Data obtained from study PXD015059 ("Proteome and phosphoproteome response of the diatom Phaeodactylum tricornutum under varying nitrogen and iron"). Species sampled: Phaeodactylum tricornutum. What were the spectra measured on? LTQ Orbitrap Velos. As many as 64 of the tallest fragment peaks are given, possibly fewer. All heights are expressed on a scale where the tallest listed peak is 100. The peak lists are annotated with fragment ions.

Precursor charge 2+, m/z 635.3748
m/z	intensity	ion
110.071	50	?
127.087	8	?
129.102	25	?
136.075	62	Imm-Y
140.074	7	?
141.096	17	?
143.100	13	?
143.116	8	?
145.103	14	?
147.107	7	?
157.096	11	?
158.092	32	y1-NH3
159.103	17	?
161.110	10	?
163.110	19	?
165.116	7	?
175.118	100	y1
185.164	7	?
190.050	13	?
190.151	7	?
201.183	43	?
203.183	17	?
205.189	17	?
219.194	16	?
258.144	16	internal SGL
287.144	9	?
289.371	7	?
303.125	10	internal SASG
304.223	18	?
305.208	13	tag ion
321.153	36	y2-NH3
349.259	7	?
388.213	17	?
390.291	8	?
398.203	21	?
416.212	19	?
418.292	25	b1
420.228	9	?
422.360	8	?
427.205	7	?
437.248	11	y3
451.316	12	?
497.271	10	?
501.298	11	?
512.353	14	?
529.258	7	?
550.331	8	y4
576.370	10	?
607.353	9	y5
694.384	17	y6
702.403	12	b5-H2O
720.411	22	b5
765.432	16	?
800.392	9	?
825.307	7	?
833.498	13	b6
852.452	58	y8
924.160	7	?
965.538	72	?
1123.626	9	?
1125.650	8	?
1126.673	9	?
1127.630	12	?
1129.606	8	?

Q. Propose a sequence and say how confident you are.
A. (+304.21)-LSASGLVYR
Reliability: 0.99
Close rivals: none

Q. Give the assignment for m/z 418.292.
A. That peak, m/z 418.292, is b1: the first residue (L), charge 1+.

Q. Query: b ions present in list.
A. b1, b5 and b6.